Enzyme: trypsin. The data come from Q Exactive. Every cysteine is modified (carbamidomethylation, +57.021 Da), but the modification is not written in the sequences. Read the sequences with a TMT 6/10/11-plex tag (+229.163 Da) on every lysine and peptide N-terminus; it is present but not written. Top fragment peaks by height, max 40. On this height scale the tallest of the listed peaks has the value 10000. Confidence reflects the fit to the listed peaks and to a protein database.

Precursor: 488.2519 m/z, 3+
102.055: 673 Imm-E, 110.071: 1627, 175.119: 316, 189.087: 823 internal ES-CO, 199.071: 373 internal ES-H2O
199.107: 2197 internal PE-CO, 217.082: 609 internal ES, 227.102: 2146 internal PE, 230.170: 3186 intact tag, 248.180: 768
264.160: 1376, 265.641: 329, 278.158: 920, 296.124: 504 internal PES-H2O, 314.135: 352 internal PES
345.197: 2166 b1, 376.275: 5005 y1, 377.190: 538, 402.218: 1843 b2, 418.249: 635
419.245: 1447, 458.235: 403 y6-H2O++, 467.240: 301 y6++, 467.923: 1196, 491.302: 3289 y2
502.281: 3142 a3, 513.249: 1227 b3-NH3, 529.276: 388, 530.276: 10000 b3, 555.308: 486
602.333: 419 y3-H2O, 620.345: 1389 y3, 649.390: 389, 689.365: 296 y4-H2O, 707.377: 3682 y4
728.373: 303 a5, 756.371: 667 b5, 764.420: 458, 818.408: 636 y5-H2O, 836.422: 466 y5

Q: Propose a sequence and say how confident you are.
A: {"N(deam)GQPESEDK": "very strong"}

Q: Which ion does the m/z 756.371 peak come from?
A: The annotation at m/z 756.371 is b5, which stands for the first 5 residues (NGQPE), charge 1+.